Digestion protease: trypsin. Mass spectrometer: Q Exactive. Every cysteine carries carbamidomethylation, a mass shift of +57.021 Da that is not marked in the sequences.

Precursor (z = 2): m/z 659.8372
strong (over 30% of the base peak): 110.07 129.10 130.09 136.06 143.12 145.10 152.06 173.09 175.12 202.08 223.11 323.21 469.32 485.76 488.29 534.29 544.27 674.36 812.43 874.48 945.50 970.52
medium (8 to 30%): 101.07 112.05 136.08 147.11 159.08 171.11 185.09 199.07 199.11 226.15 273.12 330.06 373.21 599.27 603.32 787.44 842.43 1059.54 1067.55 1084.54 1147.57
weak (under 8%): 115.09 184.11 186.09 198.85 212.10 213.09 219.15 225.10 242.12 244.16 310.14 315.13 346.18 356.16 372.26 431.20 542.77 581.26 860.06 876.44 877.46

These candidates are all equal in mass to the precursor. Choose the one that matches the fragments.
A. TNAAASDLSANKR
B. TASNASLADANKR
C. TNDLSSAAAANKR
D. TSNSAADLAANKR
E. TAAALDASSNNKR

Answer: B (TASNASLADANKR). Counting the matched b and y ions gives 2 for A, 9 for B, 2 for C, 3 for D and 2 for E.

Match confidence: confident
Explained peaks: 874.48 -> y8 | 175.12 -> y1 | 488.29 -> y4 | 145.10 -> a2 | 674.36 -> y6 | 173.09 -> b2 | 945.50 -> y9 | 603.32 -> y5 | 787.44 -> y7 | 273.12 -> internal-ASN | 1059.54 -> y10 | 242.12 -> b3-H2O | 356.16 -> b4-H2O